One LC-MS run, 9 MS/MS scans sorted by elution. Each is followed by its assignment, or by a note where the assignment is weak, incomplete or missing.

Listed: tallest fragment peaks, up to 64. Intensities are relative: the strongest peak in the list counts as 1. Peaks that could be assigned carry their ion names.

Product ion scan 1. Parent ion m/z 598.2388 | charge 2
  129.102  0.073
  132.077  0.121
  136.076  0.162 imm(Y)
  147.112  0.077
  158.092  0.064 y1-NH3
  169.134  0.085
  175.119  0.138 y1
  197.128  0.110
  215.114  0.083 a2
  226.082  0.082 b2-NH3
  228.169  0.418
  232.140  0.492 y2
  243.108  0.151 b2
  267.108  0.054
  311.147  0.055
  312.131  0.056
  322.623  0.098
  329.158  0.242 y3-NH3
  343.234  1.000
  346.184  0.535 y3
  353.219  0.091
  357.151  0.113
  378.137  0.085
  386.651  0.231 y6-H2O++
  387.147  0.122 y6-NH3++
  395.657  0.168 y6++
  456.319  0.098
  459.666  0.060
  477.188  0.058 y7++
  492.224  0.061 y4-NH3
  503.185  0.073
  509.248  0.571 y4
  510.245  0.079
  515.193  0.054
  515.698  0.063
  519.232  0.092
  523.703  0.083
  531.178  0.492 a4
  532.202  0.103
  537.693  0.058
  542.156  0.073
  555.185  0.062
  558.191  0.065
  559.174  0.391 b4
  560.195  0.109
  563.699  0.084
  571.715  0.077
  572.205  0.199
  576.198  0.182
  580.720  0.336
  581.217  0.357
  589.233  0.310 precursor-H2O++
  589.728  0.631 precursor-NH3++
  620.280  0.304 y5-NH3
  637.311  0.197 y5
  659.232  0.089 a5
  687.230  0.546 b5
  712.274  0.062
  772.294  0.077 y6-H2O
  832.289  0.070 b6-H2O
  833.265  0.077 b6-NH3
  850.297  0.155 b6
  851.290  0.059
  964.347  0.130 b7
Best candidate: NQYEQYNGR with an aluminium ion in place of three protons (+23.958 Da) (unlocalised) (0.90)
Organism: Equus caballus
Precursor neutral mass: 1194.463 Da

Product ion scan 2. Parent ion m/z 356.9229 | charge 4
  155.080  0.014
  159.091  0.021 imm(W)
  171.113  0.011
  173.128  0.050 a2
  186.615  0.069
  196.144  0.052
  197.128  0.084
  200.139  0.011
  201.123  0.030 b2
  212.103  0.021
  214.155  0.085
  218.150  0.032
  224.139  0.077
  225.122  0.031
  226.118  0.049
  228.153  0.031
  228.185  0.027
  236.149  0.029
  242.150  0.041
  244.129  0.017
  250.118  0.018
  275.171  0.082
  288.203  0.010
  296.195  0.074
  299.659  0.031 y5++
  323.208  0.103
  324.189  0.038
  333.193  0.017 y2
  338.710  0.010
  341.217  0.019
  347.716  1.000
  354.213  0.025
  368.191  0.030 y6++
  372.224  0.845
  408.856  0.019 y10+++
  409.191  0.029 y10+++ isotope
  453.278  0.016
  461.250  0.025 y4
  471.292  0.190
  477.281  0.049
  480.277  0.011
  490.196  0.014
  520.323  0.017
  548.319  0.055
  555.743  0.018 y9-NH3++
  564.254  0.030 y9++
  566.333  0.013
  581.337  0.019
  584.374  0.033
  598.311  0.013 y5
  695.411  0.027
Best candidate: VTPNYDHHGAWK (0.85); or other (0.15)
Matched intensity: 9%
Precursor neutral mass: 1423.662 Da

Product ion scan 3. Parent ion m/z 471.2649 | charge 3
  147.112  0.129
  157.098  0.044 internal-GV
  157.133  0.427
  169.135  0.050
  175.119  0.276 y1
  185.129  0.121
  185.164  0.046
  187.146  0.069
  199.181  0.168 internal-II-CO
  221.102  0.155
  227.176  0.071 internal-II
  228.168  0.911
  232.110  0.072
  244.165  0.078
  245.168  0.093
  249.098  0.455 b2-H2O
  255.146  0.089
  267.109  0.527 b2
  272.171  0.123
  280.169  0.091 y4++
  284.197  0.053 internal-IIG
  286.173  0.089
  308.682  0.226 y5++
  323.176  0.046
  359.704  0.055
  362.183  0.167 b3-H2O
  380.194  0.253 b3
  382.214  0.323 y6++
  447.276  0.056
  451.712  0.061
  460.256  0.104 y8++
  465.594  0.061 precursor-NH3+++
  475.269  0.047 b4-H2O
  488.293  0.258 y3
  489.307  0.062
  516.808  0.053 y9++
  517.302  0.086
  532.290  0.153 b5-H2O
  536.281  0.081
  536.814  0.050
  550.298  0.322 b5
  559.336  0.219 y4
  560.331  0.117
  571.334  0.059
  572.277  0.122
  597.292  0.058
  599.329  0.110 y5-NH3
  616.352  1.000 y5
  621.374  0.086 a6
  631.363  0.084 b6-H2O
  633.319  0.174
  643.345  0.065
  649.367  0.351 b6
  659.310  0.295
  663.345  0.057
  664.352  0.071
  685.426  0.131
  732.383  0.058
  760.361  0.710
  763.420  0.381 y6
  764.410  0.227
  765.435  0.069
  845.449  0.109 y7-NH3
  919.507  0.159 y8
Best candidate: EHIIGVFGAQK[+57.0215]R (0.70); or other (0.30)
Precursor neutral mass: 1410.773 Da

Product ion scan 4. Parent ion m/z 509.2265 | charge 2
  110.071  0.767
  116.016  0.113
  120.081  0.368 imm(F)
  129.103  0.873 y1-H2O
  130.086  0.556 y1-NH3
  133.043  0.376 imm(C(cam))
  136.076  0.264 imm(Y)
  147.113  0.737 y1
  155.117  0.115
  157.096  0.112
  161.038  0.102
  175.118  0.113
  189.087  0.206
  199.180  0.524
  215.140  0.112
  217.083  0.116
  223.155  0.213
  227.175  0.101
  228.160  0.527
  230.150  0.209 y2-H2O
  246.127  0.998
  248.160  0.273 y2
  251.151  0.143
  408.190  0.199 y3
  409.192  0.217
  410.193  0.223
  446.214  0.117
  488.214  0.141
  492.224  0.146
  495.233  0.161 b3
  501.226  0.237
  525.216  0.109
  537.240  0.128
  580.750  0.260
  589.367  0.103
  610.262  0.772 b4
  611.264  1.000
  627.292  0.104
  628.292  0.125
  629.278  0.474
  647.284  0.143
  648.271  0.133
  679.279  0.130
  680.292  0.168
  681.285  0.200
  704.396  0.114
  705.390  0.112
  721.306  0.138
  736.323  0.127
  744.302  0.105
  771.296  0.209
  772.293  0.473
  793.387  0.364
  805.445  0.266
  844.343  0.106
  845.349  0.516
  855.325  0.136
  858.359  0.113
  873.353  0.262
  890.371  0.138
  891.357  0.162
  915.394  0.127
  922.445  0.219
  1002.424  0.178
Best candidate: [+27.9949]-RYFDC[+57.0215]TK (0.80); or other (0.20)
Precursor neutral mass: 1016.438 Da

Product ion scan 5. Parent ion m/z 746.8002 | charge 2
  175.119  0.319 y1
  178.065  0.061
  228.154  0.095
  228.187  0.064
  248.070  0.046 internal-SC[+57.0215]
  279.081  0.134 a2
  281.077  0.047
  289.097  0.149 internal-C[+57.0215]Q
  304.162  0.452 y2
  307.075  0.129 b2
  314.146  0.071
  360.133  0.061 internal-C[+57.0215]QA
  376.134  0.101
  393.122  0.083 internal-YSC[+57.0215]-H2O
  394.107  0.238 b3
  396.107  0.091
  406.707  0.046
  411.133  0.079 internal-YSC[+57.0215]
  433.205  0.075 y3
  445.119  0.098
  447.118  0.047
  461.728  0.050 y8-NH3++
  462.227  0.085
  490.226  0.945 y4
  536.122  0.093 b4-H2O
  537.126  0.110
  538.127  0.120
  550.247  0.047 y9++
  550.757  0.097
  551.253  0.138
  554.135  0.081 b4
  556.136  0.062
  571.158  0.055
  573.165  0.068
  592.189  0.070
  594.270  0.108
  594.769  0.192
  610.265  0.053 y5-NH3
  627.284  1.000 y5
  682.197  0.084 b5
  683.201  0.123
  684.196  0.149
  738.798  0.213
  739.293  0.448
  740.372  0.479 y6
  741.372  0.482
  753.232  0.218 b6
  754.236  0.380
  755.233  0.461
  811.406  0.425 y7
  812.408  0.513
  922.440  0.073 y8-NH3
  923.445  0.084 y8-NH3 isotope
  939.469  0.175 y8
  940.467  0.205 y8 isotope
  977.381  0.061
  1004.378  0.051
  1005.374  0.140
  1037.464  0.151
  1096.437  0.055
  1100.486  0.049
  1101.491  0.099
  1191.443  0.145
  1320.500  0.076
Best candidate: C[+39.9949]YSC[+57.0215]QALHGEER (0.75); or other (0.25)
Precursor neutral mass: 1491.586 Da

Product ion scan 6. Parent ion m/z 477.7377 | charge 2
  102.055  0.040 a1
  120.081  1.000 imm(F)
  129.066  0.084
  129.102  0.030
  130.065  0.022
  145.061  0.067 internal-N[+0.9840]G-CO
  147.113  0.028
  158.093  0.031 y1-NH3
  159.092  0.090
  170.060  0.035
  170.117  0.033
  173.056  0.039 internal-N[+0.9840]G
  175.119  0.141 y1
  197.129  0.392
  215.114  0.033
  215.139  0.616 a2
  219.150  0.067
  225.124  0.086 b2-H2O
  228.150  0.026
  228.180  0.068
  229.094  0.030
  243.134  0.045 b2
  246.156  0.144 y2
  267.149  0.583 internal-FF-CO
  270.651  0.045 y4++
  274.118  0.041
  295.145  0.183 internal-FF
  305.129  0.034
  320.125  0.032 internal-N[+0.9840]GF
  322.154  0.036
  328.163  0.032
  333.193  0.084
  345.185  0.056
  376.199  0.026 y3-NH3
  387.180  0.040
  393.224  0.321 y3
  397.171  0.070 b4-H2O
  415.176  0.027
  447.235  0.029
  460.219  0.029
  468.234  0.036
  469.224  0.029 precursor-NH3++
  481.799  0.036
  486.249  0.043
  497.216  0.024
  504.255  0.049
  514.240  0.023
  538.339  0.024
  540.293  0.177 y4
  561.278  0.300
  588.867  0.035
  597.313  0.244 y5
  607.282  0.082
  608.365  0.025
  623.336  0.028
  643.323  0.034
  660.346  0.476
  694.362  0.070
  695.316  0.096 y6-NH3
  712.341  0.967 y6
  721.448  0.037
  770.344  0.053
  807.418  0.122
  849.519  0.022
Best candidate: EIN[+0.9840]GFFAR (0.99)
Matched intensity: 63%
Organism: Equus caballus
Precursor neutral mass: 953.461 Da

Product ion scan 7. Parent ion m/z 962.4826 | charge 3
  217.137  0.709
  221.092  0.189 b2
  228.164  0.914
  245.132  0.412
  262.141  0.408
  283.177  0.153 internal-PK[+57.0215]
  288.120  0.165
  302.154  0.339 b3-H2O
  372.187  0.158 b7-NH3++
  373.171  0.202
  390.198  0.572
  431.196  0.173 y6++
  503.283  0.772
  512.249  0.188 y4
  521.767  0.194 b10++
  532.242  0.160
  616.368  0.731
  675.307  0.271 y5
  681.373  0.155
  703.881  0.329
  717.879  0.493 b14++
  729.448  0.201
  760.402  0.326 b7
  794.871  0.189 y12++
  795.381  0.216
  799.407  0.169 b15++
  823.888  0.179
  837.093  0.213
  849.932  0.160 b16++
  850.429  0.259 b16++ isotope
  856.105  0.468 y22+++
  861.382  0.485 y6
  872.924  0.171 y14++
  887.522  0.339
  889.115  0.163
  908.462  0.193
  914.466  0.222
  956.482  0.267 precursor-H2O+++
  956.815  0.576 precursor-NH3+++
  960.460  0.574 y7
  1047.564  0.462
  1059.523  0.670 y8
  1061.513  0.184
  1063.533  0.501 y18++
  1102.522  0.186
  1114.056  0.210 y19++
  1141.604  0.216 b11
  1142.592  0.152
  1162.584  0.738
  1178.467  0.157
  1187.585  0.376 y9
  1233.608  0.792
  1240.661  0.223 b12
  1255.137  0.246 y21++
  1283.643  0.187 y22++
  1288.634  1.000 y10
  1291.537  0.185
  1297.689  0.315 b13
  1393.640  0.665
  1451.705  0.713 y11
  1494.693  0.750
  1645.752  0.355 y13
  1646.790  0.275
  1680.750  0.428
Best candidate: YGVGPK[+57.0215]TPNAVVGHYTQVVWYSSYR (0.70); or other (0.30)
Precursor neutral mass: 2884.426 Da

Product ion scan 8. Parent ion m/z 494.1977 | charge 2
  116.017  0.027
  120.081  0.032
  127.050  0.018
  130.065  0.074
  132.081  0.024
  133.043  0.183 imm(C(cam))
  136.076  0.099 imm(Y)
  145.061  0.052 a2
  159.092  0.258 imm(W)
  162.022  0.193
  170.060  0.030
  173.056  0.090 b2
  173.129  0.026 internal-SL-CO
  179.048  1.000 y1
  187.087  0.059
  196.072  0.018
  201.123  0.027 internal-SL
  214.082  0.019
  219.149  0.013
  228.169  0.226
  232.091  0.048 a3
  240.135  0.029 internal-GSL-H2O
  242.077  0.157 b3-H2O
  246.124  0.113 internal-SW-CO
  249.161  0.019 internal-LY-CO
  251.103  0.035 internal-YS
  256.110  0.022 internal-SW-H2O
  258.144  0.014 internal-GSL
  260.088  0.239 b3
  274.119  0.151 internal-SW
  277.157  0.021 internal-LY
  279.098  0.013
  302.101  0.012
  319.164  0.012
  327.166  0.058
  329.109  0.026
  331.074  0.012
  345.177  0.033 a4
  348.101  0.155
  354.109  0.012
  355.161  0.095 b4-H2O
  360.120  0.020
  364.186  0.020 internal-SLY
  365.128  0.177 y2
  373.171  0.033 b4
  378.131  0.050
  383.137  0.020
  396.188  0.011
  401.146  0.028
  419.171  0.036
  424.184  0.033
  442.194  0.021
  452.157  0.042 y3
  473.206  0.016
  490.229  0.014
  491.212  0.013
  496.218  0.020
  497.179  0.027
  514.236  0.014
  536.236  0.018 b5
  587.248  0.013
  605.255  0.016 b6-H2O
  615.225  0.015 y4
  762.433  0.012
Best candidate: DGSLYSWC[+57.0215] (0.99)
Matched intensity: 69%
Precursor neutral mass: 986.381 Da

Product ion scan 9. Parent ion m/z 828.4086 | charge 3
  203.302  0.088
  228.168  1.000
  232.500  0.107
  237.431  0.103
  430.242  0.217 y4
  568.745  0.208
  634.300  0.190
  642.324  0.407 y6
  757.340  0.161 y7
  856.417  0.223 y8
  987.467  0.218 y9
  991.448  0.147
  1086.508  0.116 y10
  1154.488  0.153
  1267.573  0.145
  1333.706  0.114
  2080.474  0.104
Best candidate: FPWAM[+15.9949]EGATYILVMVDPDAPSR picked at isotope +1 (0.50); or FPWAMEGATYILVM[+15.9949]VDPDAPSR picked at isotope +1 (0.20); or FPW[+15.9949]AMEGATYILVMVDPDAPSR picked at isotope +1 (0.15)
These differ only in where the modification sits.
Organism: Equus caballus
Precursor neutral mass: 2482.204 Da (M+1 peak)

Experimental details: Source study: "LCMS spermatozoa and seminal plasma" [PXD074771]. Sample species: Equus caballus. Sample details: material: spermatozoa (semen pellet). Cleavage enzyme: trypsin. Instrument: Q Exactive HF; fragmentation: HCD.